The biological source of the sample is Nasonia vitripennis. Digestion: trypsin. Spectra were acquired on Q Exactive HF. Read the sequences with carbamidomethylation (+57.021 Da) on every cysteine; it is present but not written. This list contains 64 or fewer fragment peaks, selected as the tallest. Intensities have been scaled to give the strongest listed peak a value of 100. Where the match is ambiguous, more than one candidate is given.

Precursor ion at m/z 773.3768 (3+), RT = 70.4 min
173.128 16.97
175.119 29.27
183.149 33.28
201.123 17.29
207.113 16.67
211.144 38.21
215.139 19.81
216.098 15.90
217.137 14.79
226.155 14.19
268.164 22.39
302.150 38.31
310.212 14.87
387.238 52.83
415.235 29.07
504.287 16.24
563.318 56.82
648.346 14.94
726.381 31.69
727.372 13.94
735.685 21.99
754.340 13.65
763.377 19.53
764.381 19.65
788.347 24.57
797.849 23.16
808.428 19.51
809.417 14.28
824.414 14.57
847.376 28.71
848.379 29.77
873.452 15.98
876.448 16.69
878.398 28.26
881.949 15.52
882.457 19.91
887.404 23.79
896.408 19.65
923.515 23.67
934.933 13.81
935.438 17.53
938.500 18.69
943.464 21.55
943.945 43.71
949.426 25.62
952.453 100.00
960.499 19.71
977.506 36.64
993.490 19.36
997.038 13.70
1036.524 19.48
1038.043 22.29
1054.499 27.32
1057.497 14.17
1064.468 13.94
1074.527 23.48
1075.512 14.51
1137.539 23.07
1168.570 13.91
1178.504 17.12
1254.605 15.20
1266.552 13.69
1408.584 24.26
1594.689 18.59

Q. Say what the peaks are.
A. [(175.119, "y1+"), (504.287, "y4+"), (848.379, "y7+"), (949.426, "y8+"), (1064.468, "y9+"), (1178.504, "y10+"), (1408.584, "y12+"), (754.340, "y13++"), (1594.689, "y14+"), (797.849, "y14++"), (847.376, "y15++"), (952.453, "y17++"), (1054.499, "y19++"), (735.685, "y20+++"), (211.144, "b2+"), (268.164, "b3+"), (415.235, "b4+"), (943.464, "y17-H2O++"), (943.945, "y17-NH3++"), (183.149, "a2+"), (387.238, "a4+"), (302.150, "internal PGF"), (310.212, "internal PLV")]

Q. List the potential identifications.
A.
- LPGFPLVSVTENDTNDDSKNR (high)